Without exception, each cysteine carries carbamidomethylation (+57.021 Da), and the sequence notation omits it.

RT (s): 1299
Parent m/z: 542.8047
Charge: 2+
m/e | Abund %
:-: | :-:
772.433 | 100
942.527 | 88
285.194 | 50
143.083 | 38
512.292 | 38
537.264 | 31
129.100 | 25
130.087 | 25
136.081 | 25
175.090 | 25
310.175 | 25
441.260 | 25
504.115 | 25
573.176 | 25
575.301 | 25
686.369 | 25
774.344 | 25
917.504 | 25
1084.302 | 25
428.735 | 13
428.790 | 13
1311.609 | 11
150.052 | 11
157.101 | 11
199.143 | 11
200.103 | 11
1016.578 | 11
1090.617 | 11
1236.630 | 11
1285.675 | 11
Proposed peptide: AAGLSYVLYK
Confidence in the match: good
Could also be: nothing close
Mods: none
Theoretical neutral mass: 1083.5964 Da
Mass error: -1.5 ppm
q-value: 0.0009
Ion assignments: 772.433 = y6; 942.527 = y8; 143.083 = b2; 130.087 = y1-NH3; 310.175 = y2; 200.103 = b3

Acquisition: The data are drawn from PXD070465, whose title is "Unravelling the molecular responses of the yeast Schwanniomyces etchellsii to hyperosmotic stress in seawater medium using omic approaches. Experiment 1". Digestion of the proteins employed trypsin. The measurements were made on TripleTOF 6600+.